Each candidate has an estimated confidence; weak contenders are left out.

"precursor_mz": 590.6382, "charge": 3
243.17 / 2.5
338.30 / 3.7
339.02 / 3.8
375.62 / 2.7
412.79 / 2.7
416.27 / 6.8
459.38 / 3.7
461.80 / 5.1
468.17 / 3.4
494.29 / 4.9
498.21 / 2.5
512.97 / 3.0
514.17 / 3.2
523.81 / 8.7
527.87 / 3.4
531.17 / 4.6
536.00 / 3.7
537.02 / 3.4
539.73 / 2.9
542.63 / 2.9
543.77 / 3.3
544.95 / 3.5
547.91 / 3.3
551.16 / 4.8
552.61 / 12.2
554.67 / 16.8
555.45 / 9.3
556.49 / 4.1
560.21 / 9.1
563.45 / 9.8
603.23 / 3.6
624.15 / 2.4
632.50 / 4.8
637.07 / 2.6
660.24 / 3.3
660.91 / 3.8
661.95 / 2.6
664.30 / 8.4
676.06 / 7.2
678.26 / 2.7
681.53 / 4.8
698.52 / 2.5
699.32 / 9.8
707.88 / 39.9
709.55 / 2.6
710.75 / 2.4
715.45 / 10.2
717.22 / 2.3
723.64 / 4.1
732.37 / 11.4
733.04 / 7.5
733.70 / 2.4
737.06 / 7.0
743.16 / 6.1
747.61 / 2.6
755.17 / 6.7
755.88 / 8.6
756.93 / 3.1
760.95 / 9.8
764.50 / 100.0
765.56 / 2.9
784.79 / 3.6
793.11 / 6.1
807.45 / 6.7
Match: [Carbamidomethyl]-GKLSYTQQM[Oxidation]EDLKR - moderate; else GK[Carbamidomethyl]LSYTQQM[Oxidation]EDLKR - very low
The site of the modification is ambiguous.
Measured neutral mass: 1768.893 Da
Ion assignments under the best match: 243.17 b2, 416.27 y3, 552.61 y13+++, 664.30 y10++, 699.32 y11-NH3++ or y11-H2O++, 707.88 y11++, 764.50 y12++, 807.45 y6

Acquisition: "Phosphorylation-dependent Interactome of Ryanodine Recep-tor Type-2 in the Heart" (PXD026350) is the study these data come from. Biological source: Mus musculus. Sample conditions: material: heart ventricle lysate. Digested with trypsin. Acquisition details: instrument LTQ Orbitrap Discovery, fragmentation CID. MS2 resolution: low (0.5 m/z tolerance).